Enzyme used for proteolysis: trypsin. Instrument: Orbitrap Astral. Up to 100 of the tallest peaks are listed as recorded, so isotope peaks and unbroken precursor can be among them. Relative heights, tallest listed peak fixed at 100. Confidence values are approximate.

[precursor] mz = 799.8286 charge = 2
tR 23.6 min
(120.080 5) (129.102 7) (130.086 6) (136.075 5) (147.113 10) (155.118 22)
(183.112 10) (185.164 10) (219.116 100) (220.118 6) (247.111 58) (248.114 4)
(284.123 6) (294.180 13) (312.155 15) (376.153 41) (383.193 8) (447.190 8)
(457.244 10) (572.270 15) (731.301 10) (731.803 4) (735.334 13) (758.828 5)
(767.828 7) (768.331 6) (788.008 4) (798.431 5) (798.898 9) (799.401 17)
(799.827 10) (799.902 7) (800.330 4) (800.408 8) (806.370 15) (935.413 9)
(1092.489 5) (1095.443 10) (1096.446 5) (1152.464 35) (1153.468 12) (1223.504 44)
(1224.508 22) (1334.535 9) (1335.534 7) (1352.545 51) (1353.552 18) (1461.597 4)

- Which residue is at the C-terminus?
  K, lysine.

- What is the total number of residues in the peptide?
  Number of residues: 13.

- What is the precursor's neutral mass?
  Mass (neutral) 1597.643 Da, computed as (m/z − 1.00728) × 2.

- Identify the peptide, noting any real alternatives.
  M(+15.99)VEAGC(+57.02)EAYDYFK
Reliability: near certain, 99%

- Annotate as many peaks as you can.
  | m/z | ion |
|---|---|
| 120.080 | Imm-F |
| 129.102 | y1-18 |
| 130.086 | y1-17 |
| 136.075 | Imm-Y |
| 147.113 | y1 |
| 183.112 | b2-64 |
| 219.116 | a2 |
| 220.118 | a2 isotope |
| 247.111 | b2 |
| 248.114 | b2 isotope |
| 294.180 | y2 |
| 312.155 | b3-64 |
| 376.153 | b3 |
| 383.193 | b4-64 |
| 447.190 | b4 |
| 457.244 | y3 |
| 572.270 | y4 |
| 735.334 | y5 |
| 767.828 | p-64^2 |
| 768.331 | p-64^2 isotope |
| 799.827 | p^2 |
| 800.330 | p^2 isotope |
| 806.370 | y6 |
| 935.413 | y7 |
| 1095.443 | y8 |
| 1096.446 | y8 isotope |
| 1152.464 | y9 |
| 1153.468 | y9 isotope |
| 1223.504 | y10 |
| 1224.508 | y10 isotope |
| 1334.535 | y11-18 |
| 1335.534 | y11-18 isotope |
| 1352.545 | y11 |
| 1353.552 | y11 isotope |